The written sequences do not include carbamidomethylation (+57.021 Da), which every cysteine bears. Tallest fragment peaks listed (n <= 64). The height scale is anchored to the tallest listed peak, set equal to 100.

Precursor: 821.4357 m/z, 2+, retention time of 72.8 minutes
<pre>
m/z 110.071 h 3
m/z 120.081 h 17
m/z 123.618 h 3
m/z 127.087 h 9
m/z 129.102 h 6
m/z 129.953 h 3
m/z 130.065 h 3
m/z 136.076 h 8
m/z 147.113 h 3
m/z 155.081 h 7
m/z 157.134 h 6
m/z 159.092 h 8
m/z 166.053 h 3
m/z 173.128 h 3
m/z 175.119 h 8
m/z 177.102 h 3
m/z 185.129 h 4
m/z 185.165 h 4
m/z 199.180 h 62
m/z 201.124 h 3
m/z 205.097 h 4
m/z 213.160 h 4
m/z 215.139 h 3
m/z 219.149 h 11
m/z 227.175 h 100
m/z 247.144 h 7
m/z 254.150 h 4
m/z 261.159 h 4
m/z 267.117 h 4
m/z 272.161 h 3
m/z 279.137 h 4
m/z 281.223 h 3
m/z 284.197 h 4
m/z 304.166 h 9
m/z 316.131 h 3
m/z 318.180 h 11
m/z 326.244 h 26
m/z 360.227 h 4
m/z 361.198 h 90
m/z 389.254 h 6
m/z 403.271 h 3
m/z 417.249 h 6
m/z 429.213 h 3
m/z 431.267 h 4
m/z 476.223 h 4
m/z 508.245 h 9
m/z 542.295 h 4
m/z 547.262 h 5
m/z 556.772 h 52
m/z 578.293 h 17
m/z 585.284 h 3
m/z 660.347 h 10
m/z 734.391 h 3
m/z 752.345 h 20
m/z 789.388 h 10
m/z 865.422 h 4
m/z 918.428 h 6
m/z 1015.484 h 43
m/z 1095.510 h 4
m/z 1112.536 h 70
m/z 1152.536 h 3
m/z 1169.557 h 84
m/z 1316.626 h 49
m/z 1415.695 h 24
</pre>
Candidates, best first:
- IIVFGPPEELADWR, probability 99%
Theoretical neutral mass: 1640.8562 Da
Intensity explained: 84%
Measured neutral mass: 1640.857 Da
Annotation: 175.119: y(1), 361.198: y(2), 476.223: y(3), 547.262: y(4), 660.347: y(5), 789.388: y(6), 918.428: y(7), 1015.484: y(8), 508.245: y(8)^2+, 1112.536: y(9), 556.772: y(9)^2+, 1169.557: y(10), 585.284: y(10)^2+, 1316.626: y(11), 1415.695: y(12), 227.175: b(2), 326.244: b(3), 1095.510: y(9)-NH3, 1152.536: y(10)-NH3, 199.180: a(2), 127.087: internal GP-CO, 155.081: internal GP, 157.134: internal LA-CO, 177.102: internal FG-CO, 185.129: internal LA, 185.165: internal IV-CO, 205.097: internal FG, 213.160: internal IV, 219.149: internal VF-CO, 247.144: internal VF, 304.166: internal VFG, 360.227: internal IVF, 417.249: internal IVFG, 120.081: F immonium, 159.092: W immonium

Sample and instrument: Enzyme: trypsin. Instrument = Orbitrap Exploris 480; fragmentation = HCD.